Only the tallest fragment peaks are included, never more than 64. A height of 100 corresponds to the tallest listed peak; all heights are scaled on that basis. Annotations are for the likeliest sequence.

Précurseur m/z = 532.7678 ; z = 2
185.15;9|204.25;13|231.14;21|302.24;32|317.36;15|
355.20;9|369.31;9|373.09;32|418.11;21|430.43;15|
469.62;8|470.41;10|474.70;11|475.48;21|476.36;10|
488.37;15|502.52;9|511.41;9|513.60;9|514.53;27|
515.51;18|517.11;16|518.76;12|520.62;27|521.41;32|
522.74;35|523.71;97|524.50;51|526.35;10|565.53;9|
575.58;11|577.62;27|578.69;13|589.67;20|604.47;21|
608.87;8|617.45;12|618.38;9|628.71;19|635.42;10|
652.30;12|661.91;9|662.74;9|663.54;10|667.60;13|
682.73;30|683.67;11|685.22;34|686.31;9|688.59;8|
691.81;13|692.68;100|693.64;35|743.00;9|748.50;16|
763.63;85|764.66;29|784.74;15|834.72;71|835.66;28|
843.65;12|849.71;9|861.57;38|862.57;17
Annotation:
y2 +GK 204.25
y3 +L 317.36
y4 +L 430.43
y5 +F 577.62
y6 +D 692.68
y7 +A 763.63
y8 +A 834.72
y8++ 418.11
y9++ +D 475.48
b2 +DD 231.14
b3 +A 302.24
b4 +A 373.09
b5 +D 488.37
b6 +F 635.42
b7 +L 748.50
b8 +L 861.57
b4-H2O 355.20
b5-H2O 470.41
b6-H2O 617.45
b8-H2O 843.65
prec-H2O++ 523.71
y5 M+1 578.69
y6 M+1 693.64
y7 M+1 764.66
y8 M+1 835.66
b8 M+1 862.57
Potential peptides: {"DDAADFLLGK": "high, 99%"}
Modifications: none
Formula: C47H73N11O17
Theoretical neutral mass: 1063.5186 Da
Error: +2.3 ppm
Share of listed intensity explained: 57%
Backbone bonds with an ion: 8 of 9
Source protein: Lipoxygenase (SELMODRAFT_441081, D8RHQ8)
Species: Selaginella moellendorffii
Neutral mass: 1063.521 Da

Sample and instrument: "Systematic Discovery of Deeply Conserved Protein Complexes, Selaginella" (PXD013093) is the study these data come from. Sample from Selaginella moellendorffii. Conditions of this sample: run type: fraction series; material: green tissue; extract: native protein extract, size exclusion chromatography; fraction: SEC fraction 20. Peptides were generated by digestion with trypsin. What were the spectra measured on? Orbitrap Fusion Lumos. MS2 resolution: low (0.5 m/z tolerance).